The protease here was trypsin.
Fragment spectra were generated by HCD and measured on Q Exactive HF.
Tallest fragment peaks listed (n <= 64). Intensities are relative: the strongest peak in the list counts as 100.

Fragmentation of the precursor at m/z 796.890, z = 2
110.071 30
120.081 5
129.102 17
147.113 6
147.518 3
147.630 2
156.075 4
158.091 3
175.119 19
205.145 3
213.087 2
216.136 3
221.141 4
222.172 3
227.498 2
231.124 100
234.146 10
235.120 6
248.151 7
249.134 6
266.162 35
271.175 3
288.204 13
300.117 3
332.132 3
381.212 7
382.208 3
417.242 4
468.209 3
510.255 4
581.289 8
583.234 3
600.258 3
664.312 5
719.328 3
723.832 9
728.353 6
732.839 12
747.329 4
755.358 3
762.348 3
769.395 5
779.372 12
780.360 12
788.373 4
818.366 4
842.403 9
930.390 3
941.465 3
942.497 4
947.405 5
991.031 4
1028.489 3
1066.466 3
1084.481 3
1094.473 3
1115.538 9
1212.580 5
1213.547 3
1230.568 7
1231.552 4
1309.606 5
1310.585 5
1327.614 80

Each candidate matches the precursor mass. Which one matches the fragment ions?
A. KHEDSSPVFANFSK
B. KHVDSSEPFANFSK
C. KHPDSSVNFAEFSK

KHPDSSVNFAEFSK, choice C.

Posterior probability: 0.99
Annotation: Imm-H at 110.071, Imm-F at 120.081, y1-H2O at 129.102, y1 at 147.113, int(PD) at 213.087, y2-H2O at 216.136, y2 at 234.146, int(HP) at 235.120, b2-H2O at 248.151, b2-NH3 at 249.134, b2 at 266.162, int(PDS) at 300.117, y3 at 381.212, y4 at 510.255, y5 at 581.289, int(PDSSVN) at 600.258, y12^2+ at 664.312, b13^2+ at 723.832, y6 at 728.353, y13^2+ at 732.839, p-NH3^2+ at 788.373, y7 at 842.403, y8 at 941.465, y9 at 1028.489, y10 at 1115.538, b11 at 1212.580, y11-NH3 at 1213.547, y11 at 1230.568, y12-H2O at 1309.606, y12-NH3 at 1310.585, y12 at 1327.614